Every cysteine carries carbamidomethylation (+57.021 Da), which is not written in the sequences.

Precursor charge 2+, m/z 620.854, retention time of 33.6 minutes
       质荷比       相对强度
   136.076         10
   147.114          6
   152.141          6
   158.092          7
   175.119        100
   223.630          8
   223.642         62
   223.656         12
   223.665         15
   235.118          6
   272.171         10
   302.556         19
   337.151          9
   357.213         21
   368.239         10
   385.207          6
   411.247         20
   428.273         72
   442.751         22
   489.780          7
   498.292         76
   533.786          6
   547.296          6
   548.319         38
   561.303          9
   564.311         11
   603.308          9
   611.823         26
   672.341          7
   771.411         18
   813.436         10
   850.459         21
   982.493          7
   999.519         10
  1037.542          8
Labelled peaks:
- y1, 175.119
- y3, 428.273
- y5, 672.341
- y6, 771.411
- y7^2+, 442.751
- y8, 999.519
- y9^2+, 564.311
- b3, 357.213
- b7, 813.436
- y1-17, 158.092
- y3-17, 411.247
- y8-17, 982.493
Putative peptide: IKDIVEDPRR [confident]
Modified residues: none
Formula: C53H93N17O17
Monoisotopic mass: 1239.6935 Da
Intensity explained: 44%
Bonds covered: 7 of 9
Observed mass: 1239.693 Da

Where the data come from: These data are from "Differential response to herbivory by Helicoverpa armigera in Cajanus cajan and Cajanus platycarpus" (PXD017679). This one is from Cajanus cajan. Leaf proteomes of pod borer susceptible Cajanus cajan and resistant wild relative Cajanus platycarpus are compared after Helicoverpa armigera herbivory. The design likely includes control and herbivore-fed leaves at time points such as 96 h. Experimental condition: material: leaf. Enzyme: trypsin. Acquisition instrument: Q Exactive HF.